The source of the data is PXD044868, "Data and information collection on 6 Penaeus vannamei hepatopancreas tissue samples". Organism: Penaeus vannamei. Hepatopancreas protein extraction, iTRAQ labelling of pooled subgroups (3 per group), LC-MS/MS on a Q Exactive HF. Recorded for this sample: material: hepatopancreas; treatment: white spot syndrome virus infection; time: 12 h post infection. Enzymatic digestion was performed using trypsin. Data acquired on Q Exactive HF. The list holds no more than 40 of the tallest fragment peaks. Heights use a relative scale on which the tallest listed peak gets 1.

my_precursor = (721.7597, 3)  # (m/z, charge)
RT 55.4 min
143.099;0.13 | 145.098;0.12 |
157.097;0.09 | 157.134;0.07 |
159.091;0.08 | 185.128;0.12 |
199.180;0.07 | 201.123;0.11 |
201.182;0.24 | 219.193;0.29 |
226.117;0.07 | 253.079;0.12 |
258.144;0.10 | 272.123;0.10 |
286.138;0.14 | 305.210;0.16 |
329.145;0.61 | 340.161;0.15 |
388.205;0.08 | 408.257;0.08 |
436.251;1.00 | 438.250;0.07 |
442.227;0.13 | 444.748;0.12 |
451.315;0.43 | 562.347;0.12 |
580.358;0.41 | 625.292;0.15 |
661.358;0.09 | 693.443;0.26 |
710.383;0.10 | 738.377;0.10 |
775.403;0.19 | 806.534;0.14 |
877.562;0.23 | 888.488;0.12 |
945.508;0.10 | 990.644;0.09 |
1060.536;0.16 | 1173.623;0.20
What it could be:
* [iTRAQ8plex]-MPQNLGN[Deamidated]LIALIEK[iTRAQ8plex] (secure)
PTMs: an iTRAQ 8-plex tag on the N-terminus, deamidation on N7 and an iTRAQ 8-plex tag on K14
Theoretical neutral mass: 2162.2594 Da
Mass error: -1.0 ppm
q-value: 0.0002
From protein: Uncharacterized protein (C7M84_022289, A0A3R7MS62)
Residues: 40-53
Organism: Penaeus vannamei
Annotation:
143.099;0.13 <?> | 145.098;0.12 <?> |
157.097;0.09 <?> | 157.134;0.07 <int(IA-28)> |
159.091;0.08 <?> | 185.128;0.12 <int(IA)> |
199.180;0.07 <?> | 201.123;0.11 <?> |
201.182;0.24 <?> | 219.193;0.29 <?> |
226.117;0.07 <int(PQ)> | 253.079;0.12 <?> |
258.144;0.10 <?> | 272.123;0.10 <?> |
286.138;0.14 <int(LGN[Deamidated])> | 305.210;0.16 <cleaved tag> |
329.145;0.61 <?> | 340.161;0.15 <int(PQN)> |
388.205;0.08 <?> | 408.257;0.08 <a1> |
436.251;1.00 <b1> | 438.250;0.07 <?> |
442.227;0.13 <?> | 444.748;0.12 <?> |
451.315;0.43 <y1> | 562.347;0.12 <y2-18> |
580.358;0.41 <y2> | 625.292;0.15 <int(PQNLGN[Deamidated])> |
661.358;0.09 <b3> | 693.443;0.26 <y3> |
710.383;0.10 <?> | 738.377;0.10 <?> |
775.403;0.19 <b4> | 806.534;0.14 <y4> |
877.562;0.23 <y5> | 888.488;0.12 <b5> |
945.508;0.10 <b6> | 990.644;0.09 <y6> |
1060.536;0.16 <b7> | 1173.623;0.20 <b8>